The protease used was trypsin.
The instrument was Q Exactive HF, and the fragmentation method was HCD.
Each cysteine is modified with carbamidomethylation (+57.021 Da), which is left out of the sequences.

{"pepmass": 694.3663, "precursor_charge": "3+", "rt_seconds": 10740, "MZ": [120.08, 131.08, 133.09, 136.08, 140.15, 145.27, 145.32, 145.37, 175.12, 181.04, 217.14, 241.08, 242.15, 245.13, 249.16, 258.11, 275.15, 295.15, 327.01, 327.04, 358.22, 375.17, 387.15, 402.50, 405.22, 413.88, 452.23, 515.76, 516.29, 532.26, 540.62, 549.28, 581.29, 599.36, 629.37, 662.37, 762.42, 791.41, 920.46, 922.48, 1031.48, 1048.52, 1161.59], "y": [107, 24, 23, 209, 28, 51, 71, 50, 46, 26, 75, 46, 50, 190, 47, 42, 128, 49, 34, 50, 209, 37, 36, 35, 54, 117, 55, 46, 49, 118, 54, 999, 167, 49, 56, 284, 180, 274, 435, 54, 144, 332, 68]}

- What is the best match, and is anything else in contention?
  ASPFLLQYIQEEIPNYR
Confidence: 0.99
Competing matches: none

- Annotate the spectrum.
  y1 175.12
y3 452.23
y4 549.28
y4++ 275.15
y5 662.37
y6 791.41
y7 920.46
y8 1048.52
y9 1161.59
b5 516.29
b6 629.37
y4-NH3 532.26
y8-NH3 1031.48
y8-H2O++ 515.76
a2 131.08
internal-PF-CO 217.14
internal-LQ 242.15
internal-PF 245.13
internal-QE 258.11
internal-PFL 358.22
internal-QEE 387.15
internal-LQY 405.22
internal-PFLLQ 599.36
internal-PFLLQY 762.42
Imm-F 120.08
Imm-Y 136.08

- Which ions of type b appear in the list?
  b5 and b6.

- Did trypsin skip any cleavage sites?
  None present.